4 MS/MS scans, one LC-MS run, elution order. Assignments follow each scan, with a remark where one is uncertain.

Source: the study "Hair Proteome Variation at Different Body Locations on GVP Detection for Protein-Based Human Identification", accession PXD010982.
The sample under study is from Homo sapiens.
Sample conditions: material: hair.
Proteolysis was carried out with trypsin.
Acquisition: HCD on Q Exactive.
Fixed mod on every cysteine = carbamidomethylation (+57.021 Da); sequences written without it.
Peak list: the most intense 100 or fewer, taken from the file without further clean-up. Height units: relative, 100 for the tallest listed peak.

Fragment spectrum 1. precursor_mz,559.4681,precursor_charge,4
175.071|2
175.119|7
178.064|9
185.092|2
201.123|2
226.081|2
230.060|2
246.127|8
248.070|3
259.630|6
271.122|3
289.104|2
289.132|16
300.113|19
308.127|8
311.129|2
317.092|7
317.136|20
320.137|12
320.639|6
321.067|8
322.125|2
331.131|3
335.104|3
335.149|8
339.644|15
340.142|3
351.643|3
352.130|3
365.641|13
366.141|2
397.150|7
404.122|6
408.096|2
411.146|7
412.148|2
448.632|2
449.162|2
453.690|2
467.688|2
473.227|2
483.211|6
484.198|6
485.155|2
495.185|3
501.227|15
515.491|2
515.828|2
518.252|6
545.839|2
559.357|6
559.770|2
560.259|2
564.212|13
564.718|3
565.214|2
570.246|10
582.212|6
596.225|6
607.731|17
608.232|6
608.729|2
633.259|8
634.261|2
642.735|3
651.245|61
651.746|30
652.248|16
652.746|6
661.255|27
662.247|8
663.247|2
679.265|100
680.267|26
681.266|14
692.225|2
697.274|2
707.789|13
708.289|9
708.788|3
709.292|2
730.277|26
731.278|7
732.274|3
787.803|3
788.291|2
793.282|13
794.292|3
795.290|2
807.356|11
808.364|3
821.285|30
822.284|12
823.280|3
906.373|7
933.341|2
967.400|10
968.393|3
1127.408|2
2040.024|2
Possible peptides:
  CRPSCCISSCCKPSCCR | confident, 99%
Fragment annotation: int(SS) = 175.071, y(1) = 175.119, int(PS) = 185.092, int(IS) = 201.123, int(SC-H2O) = 230.060, int(SC) = 248.070, int(CK) = 289.132, b(2)-NH3 = 300.113, int(SSC-H2O) = 317.092, b(2) = 317.136, int(CC) = 321.067, b(5)-H2O^2 = 322.125, b(5)^2 = 331.131, int(SSC) = 335.104, y(2) = 335.149, b(6)^2 = 411.146, int(CCK) = 449.162, b(7)^2 = 467.688, a(4) = 473.227, b(4)-H2O = 483.211, y(7)^2 = 484.198, y(3) = 495.185, b(4) = 501.227, y(8)^2 = 564.212, y(8)^2 isotope = 564.718, y(4) = 582.212, y(9)^2 = 607.731, y(9)^2 isotope = 608.232, y(9)^2 2nd isotope = 608.729, a(5) = 633.259, a(5) isotope = 634.261, y(10)-NH3^2 = 642.735, y(10)^2 = 651.245, y(10)^2 isotope = 651.746, y(10)^2 2nd isotope = 652.248, y(10)^2 3rd isotope = 652.746, b(5) = 661.255, y(5)-NH3 = 662.247, y(5)-NH3 isotope = 663.247, y(5) = 679.265, y(5) isotope = 680.267, y(5) 2nd isotope = 681.266, y(11)^2 = 707.789, y(11)^2 isotope = 708.289, y(11)^2 2nd isotope = 708.788, y(11)^2 3rd isotope = 709.292, y(12)^2 = 787.803, y(6) = 807.356, y(6) isotope = 808.364, b(6) = 821.285, b(6) isotope = 822.284, b(6) 2nd isotope = 823.280, y(7) = 967.400, y(8) = 1127.408

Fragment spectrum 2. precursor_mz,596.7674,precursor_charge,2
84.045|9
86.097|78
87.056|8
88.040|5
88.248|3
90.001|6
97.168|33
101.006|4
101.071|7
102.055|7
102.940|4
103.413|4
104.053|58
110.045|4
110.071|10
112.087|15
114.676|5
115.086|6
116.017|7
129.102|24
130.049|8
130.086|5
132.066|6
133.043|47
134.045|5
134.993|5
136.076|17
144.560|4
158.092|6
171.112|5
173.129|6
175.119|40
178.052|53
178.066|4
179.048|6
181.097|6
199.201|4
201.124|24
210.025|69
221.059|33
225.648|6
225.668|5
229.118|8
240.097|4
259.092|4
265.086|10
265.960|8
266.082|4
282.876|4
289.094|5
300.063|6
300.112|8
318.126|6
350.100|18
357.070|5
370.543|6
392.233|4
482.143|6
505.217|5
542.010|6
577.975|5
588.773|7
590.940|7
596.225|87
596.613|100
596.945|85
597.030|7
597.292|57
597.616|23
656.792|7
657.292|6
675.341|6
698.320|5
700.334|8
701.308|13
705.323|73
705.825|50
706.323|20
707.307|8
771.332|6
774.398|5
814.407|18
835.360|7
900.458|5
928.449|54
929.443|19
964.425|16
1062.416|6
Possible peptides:
  LDNSRDLNMD | possible, 45%
Fragment annotation: imm. L/I = 86.097, imm. N = 87.056, imm. D = 88.040, imm. M = 104.053, imm. R-NH3 = 112.087, a(2) = 201.124, b(2) = 229.118, y(2) = 265.086, b(7) = 814.407, a(8) = 900.458, b(8) = 928.449, y(8) = 964.425, y(9)-NH3 = 1062.416

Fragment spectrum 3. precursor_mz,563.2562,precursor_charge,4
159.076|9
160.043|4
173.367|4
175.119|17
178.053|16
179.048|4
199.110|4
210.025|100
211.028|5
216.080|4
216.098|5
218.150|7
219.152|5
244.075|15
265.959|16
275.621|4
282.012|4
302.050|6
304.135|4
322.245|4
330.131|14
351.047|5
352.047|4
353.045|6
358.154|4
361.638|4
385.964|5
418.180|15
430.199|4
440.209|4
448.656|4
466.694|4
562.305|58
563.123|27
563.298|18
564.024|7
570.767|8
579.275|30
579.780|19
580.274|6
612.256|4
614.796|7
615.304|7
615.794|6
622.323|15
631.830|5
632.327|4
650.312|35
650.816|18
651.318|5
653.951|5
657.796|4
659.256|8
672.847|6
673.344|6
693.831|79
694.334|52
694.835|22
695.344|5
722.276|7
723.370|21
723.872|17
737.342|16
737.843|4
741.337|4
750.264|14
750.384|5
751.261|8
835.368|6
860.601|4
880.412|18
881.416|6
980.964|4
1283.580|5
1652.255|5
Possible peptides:
  TGN(deam)RCCISAAPYRGVSCYR isolated at M+1 | probable, 90%
Fragment annotation: b(2) = 159.076, y(1) = 175.119, b(4) = 430.199, y(7)-H2O^2 = 440.209, b(8)-H2O^2 = 466.694, y(9)-NH3^2 = 570.767, y(9)^2 = 579.275, y(9)^2 isotope = 579.780, y(10)^2 = 614.796, y(11)^2 = 650.312, y(11)^2 isotope = 650.816, y(11)^2 2nd isotope = 651.318, y(12)^2 = 693.831, y(12)^2 isotope = 694.334, y(12)^2 2nd isotope = 694.835, y(6) = 741.337, b(6) = 750.264, y(13)^2 = 750.384, b(6) isotope = 751.261, y(7)-NH3 = 880.412, y(7)-NH3 isotope = 881.416

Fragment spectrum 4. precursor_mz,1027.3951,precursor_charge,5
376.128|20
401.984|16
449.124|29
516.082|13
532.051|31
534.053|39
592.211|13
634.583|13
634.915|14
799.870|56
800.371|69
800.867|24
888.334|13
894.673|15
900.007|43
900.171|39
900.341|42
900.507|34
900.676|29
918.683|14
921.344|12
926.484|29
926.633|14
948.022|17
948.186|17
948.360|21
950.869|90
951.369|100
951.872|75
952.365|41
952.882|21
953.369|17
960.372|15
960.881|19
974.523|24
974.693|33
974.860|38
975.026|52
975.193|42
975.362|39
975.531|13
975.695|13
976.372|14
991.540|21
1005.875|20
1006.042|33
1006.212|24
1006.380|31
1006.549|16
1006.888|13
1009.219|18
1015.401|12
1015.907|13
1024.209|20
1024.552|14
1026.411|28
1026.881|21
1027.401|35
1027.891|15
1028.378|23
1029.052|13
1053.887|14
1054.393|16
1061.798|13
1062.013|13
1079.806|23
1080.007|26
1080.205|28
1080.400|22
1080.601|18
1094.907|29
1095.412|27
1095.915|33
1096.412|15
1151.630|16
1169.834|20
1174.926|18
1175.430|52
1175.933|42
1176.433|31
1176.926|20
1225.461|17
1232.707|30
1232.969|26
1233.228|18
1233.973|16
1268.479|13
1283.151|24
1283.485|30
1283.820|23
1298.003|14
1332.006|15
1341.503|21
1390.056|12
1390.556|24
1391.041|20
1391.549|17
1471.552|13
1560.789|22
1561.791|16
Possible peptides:
  TTCCRPSCCVSSCFRPQ(deam)CCQSVYCQPTCCRPSCGQTTCCR isolated at M+2 | possible, 40%
  TTCCRPSCCVSSCFRPQCCQ(deam)SVYCQPTCCRPSCGQTTCCR isolated at M+2 | unlikely, 15%
Fragment annotation (top candidate): b(9)^2 = 592.211, y(15)^2 = 950.869, y(15)^2 isotope = 951.369, y(15)^2 2nd isotope = 951.872, b(15)^2 = 960.372, b(15)^2 isotope = 960.881, y(17)^2 = 1094.907, y(17)^2 isotope = 1095.412, y(17)^2 2nd isotope = 1095.915, y(17)^2 3rd isotope = 1096.412, p^4 = 1283.485, b(21)-H2O^2 = 1332.006